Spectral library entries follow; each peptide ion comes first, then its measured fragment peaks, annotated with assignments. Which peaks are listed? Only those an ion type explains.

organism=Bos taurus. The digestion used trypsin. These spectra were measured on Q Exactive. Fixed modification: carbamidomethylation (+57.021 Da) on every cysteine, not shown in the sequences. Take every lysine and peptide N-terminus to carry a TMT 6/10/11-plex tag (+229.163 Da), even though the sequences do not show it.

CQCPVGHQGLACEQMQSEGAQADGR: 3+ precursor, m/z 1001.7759
101.071 82 imm(Q)
110.072 886 imm(H)
133.043 64 imm(C(cam))
158.092 123 y1-17
167.093 188 internal GH-28
175.119 130 y1
195.088 111 internal GH
215.114 59 y2-17
230.170 201 intact tag
232.140 999 y2
266.125 76 internal HQ
323.145 91 internal GHQ
347.168 112 y3
390.199 117 b1
418.140 68 internal CEQ
418.206 88 y4
518.259 155 b2
534.750 271 b7^2+
546.263 74 y5
598.779 464 b8^2+
627.290 604 b9^2+
650.295 147 a3
674.321 280 y7
678.290 489 b3
683.831 333 b10^2+
719.350 243 b11^2+
775.343 64 b4
785.360 63 y8-18
799.362 91 b12^2+
803.366 101 y8
846.416 205 a5
863.885 115 b13^2+
874.410 419 b5
890.395 328 y9
927.915 196 b14^2+
931.431 497 b6
993.432 62 b15^2+
996.106 256 parent-17^3+
1018.453 194 y10
1040.494 78 a7
1057.465 93 b16^2+
1068.489 229 b7
1149.495 247 y11
1196.551 68 b8
1260.533 72 y12-17
1277.555 150 y12
1406.590 146 y13
1566.622 172 y14
1637.666 190 y15
1807.782 94 y17
Confidence in the match: high

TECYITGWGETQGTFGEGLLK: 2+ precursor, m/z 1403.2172
120.081 76 imm(F)
136.076 71 imm(Y)
159.091 77 imm(W)
230.170 999 intact tag
303.223 76 a1
331.218 177 b1
376.276 707 y1
432.266 84 a2
460.260 299 b2
489.360 286 y2
592.297 147 a3
602.444 70 y3
620.291 348 b3
659.466 325 y4
755.359 260 a4
783.354 556 b4
788.514 73 y5
845.529 250 y6
868.444 131 a5
896.438 395 b5
969.490 39 a6
979.475 49 b6-18
992.601 163 y7
997.485 236 b6
1036.502 38 b7-18
1054.509 205 b7
1093.648 61 y8
1150.670 168 y9
1212.594 122 a8
1240.590 142 b8
1278.728 56 y10
1297.605 69 b9
1379.778 86 y11
1394.211 112 parent-18^2+
1426.654 95 b10
1527.689 39 b11
1565.836 108 y13
Confidence in the match: high

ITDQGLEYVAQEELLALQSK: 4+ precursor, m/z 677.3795
101.071 164 imm(Q)
102.055 178 imm(E)
136.076 999 imm(Y)
143.118 63 internal GL-28
157.134 79 internal LA-28
171.113 59 internal GL
185.128 65 internal LA
200.103 123 internal AQ
230.170 434 intact tag
241.081 94 internal EE-18
242.150 64 internal LQ
243.134 66 internal LE
258.108 79 internal QE
259.092 92 internal EE
287.182 85 y3-18^2+
315.259 56 a1
329.145 76 internal AQE
343.255 113 b1
369.139 51 internal QEE-18
372.177 58 internal EEL
376.276 564 y1
387.151 72 internal QEE
444.300 46 b2
458.189 71 internal AQEE
463.307 547 y2
559.330 210 b3
574.342 128 y3-17
591.366 452 y3
687.388 136 b4
704.451 197 y4
727.383 46 b5-17
744.409 574 b5
775.487 222 y5
829.502 67 a6
857.493 179 b6
888.576 88 y6
986.534 445 b7
1149.599 182 b8
1248.672 79 b9
Confidence in the match: high

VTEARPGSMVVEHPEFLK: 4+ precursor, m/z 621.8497
102.055 55 imm(E)
110.072 999 imm(H)
112.087 30 imm(R-17)
120.081 55 imm(F)
199.108 218 internal PE-28
227.103 250 internal PE
230.170 324 intact tag
235.120 23 internal HP
249.098 26 internal EH-18
267.109 30 internal EH
301.243 30 a1
329.238 42 b1
374.172 78 internal PEF
376.276 335 y1
393.739 39 b5^2+
422.761 26 y5-18^2+
431.766 123 y5^2+
489.360 247 y2
541.624 39 b13^3+
559.329 68 b3
579.812 63 b9^2+
612.350 24 b4-18
616.988 38 b15^3+
629.345 126 b10^2+
636.429 287 y3
678.879 128 b11^2+
729.402 135 y10^2+
743.400 380 b12^2+
765.471 146 y4
769.438 34 b5-17
811.930 119 b13^2+
862.524 176 y5
1457.792 36 y10
1485.793 58 b12
Confidence in the match: high